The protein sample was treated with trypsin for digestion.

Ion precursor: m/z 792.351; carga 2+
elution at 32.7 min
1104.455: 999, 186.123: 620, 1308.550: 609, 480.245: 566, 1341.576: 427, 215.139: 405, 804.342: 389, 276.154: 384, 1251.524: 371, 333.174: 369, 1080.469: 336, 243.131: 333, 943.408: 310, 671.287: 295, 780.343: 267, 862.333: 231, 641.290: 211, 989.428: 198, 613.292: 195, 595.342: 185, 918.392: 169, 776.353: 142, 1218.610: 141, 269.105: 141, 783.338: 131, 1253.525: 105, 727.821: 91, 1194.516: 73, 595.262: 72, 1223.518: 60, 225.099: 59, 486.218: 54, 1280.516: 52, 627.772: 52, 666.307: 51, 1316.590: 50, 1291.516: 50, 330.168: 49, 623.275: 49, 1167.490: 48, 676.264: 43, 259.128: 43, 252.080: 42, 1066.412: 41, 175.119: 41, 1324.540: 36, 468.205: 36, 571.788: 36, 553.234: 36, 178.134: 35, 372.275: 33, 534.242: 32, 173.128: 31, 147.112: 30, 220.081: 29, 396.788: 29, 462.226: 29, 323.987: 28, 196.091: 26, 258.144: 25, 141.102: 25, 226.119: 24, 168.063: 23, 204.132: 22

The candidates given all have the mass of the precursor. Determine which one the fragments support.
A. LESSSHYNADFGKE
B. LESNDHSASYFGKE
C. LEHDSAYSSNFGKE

A

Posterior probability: 99%
Fragment matches:
y2: 276.154
y3: 333.174
y4: 480.245
y5: 595.262
y6: 666.307
y7: 780.343
y8: 943.408
y9: 1080.469
y10: 1167.490
y11++: 627.772
y12: 1341.576
y12++: 671.287
b2: 243.131
b3: 330.168
b6: 641.290
b7: 804.342
b8: 918.392
b9: 989.428
b10: 1104.455
b11: 1251.524
b12: 1308.550
y2-H2O: 258.144
y2-NH3: 259.128
y4-H2O: 462.226
y12-NH3: 1324.540
b5-H2O: 486.218
b6-H2O: 623.275
b12-NH3: 1291.516
a2: 215.139
a6: 613.292
a7: 776.353
prec-H2O++: 783.338
int. GK: 186.123
int. SH: 225.099